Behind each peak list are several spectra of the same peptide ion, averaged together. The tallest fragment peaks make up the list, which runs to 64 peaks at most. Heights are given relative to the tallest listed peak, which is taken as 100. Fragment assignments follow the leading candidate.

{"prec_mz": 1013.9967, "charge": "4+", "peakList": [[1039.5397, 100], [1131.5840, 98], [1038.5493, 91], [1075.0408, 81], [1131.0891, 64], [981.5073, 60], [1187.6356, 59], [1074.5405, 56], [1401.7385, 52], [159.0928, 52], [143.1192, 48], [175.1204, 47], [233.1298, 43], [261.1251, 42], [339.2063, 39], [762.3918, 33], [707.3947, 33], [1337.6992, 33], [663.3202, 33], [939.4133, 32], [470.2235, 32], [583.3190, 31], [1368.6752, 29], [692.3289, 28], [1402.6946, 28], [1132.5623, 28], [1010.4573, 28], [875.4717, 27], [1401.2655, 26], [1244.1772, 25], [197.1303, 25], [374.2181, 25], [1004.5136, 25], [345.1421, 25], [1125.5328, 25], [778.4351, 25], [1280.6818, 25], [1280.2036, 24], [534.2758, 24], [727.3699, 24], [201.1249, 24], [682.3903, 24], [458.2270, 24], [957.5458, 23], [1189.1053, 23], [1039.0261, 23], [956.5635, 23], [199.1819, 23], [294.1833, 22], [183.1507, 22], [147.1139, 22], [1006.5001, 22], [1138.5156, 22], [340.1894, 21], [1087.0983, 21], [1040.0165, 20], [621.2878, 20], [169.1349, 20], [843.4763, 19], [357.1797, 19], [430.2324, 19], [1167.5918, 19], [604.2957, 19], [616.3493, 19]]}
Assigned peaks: {"y1": 147.1139, "y2": 294.1833, "y6": 707.3947, "y7": 778.4351, "y9": 1038.5493, "y10": 1167.5918, "y12": 1368.6752, "b4": 345.1421, "b5": 458.2270, "b6": 621.2878, "b7": 692.3289, "a5": 430.2324, "PEL internal": 340.1894, "PVSGE internal": 470.2235, "PVSGEI internal": 583.3190, "Imm-W": 159.0928, "y9 M+1": 1039.5397}
Proposed peptides:
  AASDIYAPVSGEIVAVN(deam)DALSDSPELVNSEPYAGGWIFK (85%)
  another sequence or form (15%)
Modifications: deamidation on N17
Molecular formula: C183H274N42O62
Calculated monoisotopic mass: 4051.9579 Da
Protein match: Glycine cleavage system H protein (gcvH, P0A6T9)
Residues: 66-104

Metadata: The specimen is from Escherichia coli. Fragmentation | HCD.